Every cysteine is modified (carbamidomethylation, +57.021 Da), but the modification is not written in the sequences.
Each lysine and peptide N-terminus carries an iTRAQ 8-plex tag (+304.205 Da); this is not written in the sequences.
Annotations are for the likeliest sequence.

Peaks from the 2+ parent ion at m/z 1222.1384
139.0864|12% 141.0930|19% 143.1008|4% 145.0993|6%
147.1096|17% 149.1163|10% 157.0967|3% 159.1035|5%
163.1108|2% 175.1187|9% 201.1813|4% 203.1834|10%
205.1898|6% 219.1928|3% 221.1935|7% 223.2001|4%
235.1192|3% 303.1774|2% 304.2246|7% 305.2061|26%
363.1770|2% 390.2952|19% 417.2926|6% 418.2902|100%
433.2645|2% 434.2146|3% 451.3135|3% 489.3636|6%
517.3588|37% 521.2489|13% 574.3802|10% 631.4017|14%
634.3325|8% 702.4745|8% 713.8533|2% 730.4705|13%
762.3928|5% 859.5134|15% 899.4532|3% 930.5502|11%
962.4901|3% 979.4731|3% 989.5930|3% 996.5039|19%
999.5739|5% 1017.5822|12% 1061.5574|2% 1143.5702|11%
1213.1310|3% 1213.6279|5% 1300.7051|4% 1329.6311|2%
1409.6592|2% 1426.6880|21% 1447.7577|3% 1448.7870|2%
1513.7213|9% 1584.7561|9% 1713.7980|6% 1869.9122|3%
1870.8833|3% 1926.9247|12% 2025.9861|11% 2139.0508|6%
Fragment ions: [(175.1187, "y1 +R"), (303.1774, "y2 +Q"), (434.2146, "y3 +M"), (521.2489, "y4 +S"), (634.3325, "y5 +I"), (762.3928, "y6 +Q"), (899.4532, "y7 +H"), (996.5039, "y8 +P"), (1143.5702, "y9 +F"), (1329.6311, "y11 +GE"), (1426.6880, "y12 +P"), (713.8533, "y12++"), (1513.7213, "y13 +S"), (1584.7561, "y14 +A"), (1713.7980, "y15 +E"), (1869.9122, "y17 +GV"), (1926.9247, "y18 +G"), (2025.9861, "y19 +V"), (418.2902, "b1 +I"), (517.3588, "b2 +V"), (574.3802, "b3 +G"), (631.4017, "b4 +G"), (730.4705, "b5 +V"), (859.5134, "b6 +E"), (930.5502, "b7 +A"), (1017.5822, "b8 +S"), (1300.7051, "b11 +PGE"), (1447.7577, "b12 +F"), (979.4731, "y8-NH3"), (1409.6592, "y12-NH3"), (999.5739, "b8-H2O"), (390.2952, "a1"), (489.3636, "a2"), (989.5930, "a8"), (1213.1310, "precursor-H2O++"), (1213.6279, "precursor-NH3++"), (157.0967, "internal VG"), (235.1192, "internal PH"), (363.1770, "internal PHQ")]
First choice: IVGGVEASPGEFPHQISMQR
Confidence: 0.99
Modified residues: only the fixed ones | Share of listed intensity explained: 70% | Bond coverage: 18 of 19 | Organism: Penaeus vannamei | Neutral mass: 2442.262 Da | Order taken from the database: G10-E11

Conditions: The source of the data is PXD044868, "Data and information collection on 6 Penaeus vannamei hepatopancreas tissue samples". The specimen is from Penaeus vannamei. Recorded for this sample: material: hepatopancreas; treatment: white spot syndrome virus infection; time: 12 h post infection. Proteins were cut into peptides with trypsin. Data were collected on Q Exactive HF.